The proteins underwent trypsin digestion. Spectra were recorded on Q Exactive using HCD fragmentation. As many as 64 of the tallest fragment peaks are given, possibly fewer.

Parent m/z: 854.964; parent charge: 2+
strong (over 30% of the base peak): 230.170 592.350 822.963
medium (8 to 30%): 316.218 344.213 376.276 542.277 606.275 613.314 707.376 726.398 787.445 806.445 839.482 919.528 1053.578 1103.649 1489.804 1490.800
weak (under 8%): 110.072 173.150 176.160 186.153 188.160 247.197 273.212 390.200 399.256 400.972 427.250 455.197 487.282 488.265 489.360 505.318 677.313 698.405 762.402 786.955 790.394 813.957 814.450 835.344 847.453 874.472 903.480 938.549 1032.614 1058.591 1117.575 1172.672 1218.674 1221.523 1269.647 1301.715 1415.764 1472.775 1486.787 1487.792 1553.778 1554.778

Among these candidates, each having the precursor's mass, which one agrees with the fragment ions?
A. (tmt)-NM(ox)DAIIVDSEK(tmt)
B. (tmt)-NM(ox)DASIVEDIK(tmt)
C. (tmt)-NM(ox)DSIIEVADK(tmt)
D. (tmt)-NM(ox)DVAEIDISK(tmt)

The answer is A. Matched b and y fragment ions: 15 for A, 8 for B, 5 for C and 5 for D.

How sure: 0.99
Annotation: 230.170 is whole tag; 316.218 is a1; 344.213 is b1; 376.276 is y1; 427.250 is b2-64; 505.318 is y2; 542.277 is b3-64; 592.350 is y3; 606.275 is b3; 613.314 is b4-64; 677.313 is b4; 707.376 is y4; 726.398 is b5-64; 762.402 is a5; 790.394 is b5; 806.445 is y5; 822.963 is prec-64(2+); 839.482 is b6-64; 903.480 is b6; 919.528 is y6; 938.549 is b7-64; 1032.614 is y7; 1053.578 is b8-64; 1103.649 is y8; 1117.575 is b8; 1218.674 is y9; 1269.647 is b10-64; 1301.715 is y10-64